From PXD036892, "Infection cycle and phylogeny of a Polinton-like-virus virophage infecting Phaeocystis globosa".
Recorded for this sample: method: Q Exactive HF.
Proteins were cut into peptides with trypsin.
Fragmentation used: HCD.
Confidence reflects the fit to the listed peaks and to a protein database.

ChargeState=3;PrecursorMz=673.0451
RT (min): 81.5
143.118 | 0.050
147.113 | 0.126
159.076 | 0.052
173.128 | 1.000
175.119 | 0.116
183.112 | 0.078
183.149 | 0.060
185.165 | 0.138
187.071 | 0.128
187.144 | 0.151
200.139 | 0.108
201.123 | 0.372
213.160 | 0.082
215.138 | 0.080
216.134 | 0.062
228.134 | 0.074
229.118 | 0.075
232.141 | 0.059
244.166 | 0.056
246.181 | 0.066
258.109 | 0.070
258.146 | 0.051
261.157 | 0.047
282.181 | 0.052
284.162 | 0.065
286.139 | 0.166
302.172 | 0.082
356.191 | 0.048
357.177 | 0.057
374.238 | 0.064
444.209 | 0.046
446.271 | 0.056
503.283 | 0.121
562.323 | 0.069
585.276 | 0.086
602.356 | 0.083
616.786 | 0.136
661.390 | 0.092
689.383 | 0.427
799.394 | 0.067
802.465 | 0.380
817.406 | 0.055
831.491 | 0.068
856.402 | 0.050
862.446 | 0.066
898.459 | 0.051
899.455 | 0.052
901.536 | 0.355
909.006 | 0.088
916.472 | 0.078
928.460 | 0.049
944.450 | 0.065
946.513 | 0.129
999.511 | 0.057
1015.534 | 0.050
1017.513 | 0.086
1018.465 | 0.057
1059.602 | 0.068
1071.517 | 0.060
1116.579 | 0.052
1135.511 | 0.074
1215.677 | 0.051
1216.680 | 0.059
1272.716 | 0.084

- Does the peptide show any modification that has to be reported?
  No, there is none to report.

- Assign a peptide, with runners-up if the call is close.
    TVTLDSKGNTVVISVEQVK | confident

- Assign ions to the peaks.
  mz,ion
147.113,y1
173.128,a2
183.112,b2-H2O
185.165,int. VI-CO
187.144,int. TL-CO
200.139,int. QV-CO
201.123,b2
213.160,int. VI
215.138,int. TL
216.134,int. SK
228.134,int. QV
229.118,int. LD
246.181,y2
258.109,int. EQ
284.162,b3-H2O
302.172,b3
357.177,int. VEQ
374.238,y3
444.209,int. SVEQ
503.283,y4
602.356,y5
689.383,y6
802.465,y7
898.459,b9-H2O
899.455,b9-NH3
901.536,y8
909.006,y17++
916.472,b9
999.511,b10-H2O
1017.513,b10
1116.579,b11
1272.716,y12

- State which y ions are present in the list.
  y1, y2, y3, y4, y5, y6, y7, y8, y12 and y17.

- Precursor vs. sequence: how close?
  The calculated value is m/z 673.0440, and the resulting error is +1.6 ppm.

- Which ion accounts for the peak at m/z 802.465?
  m/z 802.465 is y7: the last 7 residues (ISVEQVK), charge 1+.

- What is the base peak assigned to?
  You are looking at a2 at m/z 173.128, which corresponds to the first 2 residues (TV), charge 1+, minus CO.